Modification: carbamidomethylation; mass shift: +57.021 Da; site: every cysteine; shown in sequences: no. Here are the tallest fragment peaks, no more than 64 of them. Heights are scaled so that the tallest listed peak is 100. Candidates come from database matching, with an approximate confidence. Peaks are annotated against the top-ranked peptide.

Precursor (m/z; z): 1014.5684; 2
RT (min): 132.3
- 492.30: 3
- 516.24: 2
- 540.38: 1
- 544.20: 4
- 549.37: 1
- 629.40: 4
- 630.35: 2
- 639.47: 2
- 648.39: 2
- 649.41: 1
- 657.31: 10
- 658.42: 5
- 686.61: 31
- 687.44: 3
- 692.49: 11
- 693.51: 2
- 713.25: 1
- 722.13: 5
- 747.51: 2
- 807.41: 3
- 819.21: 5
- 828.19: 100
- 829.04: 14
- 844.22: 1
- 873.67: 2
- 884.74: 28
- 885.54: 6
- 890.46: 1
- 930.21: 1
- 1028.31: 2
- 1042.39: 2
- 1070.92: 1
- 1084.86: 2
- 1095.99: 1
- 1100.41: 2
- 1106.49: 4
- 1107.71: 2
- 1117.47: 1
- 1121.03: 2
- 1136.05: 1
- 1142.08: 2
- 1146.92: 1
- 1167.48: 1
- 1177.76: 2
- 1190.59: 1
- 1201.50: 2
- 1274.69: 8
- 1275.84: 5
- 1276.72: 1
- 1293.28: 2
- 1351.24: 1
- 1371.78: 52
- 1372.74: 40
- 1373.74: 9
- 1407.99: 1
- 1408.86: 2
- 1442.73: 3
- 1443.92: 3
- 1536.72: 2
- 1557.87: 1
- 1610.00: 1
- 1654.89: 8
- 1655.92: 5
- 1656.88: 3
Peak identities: 492.30 (y4), 692.49 (y6 +TV), 807.41 (y7 +D), 1106.49 (y10 +VVT), 1177.76 (y11 +A), 1274.69 (y12 +P), 1371.78 (y13 +P), 686.61 (y13^2+), 1442.73 (y14 +A), 722.13 (y14^2+), 1654.89 (y16 +PD), 828.19 (y16^2+), 884.74 (y17^2+ +L), 657.31 (b6), 629.40 (a6), 658.42 (b6 isotope), 693.51 (y6 isotope), 1275.84 (y12 isotope), 1372.74 (y13 isotope), 1443.92 (y14 isotope), 1655.92 (y16 isotope)
ID: IFLPDAPPAVVTDTVGFIR (very high)
Chemical formula: C96H150N22O26
Mass error: +6.4 ppm
Intensity explained: 77%
Cleavages seen: 10 of 18
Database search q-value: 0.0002
Protein: GTPase HflX (hflX, A0A1Z3N8V8)
Protein's organism: Bdellovibrio bacteriovorus

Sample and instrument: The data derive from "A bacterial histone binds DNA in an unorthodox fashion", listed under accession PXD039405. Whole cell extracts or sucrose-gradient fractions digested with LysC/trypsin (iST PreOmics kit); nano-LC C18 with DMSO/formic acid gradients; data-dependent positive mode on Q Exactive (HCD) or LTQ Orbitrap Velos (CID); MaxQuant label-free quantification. Sample details: organism: Bdellovibrio bacteriovorus; material: cells; extract: sucrose gradient top fraction (soluble cytosolic proteins); method: LTQ Orbitrap Velos, CID, 120 min stepped gradient. The peptides come from proteins digested with trypsin. Fragmented by CID. Fragment tolerance: 0.5 m/z.